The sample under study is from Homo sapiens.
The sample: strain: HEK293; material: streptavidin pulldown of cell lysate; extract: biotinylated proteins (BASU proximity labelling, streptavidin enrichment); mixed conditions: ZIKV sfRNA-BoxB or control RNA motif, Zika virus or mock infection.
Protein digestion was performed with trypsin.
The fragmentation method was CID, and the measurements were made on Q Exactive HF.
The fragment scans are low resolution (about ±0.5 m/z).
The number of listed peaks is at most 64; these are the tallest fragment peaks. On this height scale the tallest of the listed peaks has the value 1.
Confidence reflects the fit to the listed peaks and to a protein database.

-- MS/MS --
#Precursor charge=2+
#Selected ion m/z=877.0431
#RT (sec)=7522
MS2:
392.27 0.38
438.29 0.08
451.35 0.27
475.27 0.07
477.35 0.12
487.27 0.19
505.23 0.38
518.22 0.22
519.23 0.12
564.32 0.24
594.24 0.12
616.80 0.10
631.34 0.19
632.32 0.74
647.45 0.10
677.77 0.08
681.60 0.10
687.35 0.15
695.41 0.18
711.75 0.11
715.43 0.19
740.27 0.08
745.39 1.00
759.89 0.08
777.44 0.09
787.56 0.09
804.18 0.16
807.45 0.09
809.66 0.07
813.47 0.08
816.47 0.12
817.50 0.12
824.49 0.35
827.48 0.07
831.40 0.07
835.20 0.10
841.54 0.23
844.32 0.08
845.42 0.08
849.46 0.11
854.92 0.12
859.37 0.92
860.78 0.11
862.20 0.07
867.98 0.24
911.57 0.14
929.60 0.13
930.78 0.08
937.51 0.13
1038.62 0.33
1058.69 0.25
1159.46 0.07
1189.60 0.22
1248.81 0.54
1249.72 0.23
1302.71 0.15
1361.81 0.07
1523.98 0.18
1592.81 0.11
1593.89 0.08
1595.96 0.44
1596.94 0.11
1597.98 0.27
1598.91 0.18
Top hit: [TMTpro]-SLPITIEMLK[TMTpro], probability 99%
Modified residues: a TMTpro tag on the N-terminus and a TMTpro tag on K10
Calculated mass: 1752.0716 Da
Precursor mass error: +0.0 ppm
Share of listed intensity explained: 42%
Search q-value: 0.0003
Protein match: Phosphatase and actin regulator 4 (PHACTR4, Q8IZ21)
Species: Homo sapiens
Observed mass: 1752.072 Da
Order taken from the database: P3-I4
Interpreted peaks: 392.27 [b1], 451.35 [y1], 477.35 [a2], 487.27 [b2-18], 505.23 [b2], 564.32 [y2], 681.60 [y9^2], 695.41 [y3], 715.43 [b4], 807.45 [y4-17], 816.47 [b5], 824.49 [y4], 867.98 [p-18^2], 911.57 [b6-18], 929.60 [b6], 930.78 [b6 iso1], 937.51 [y5], 1038.62 [y6], 1058.69 [b7], 1189.60 [b8], 1248.81 [y8], 1249.72 [y8 iso1], 1302.71 [b9], 1361.81 [y9]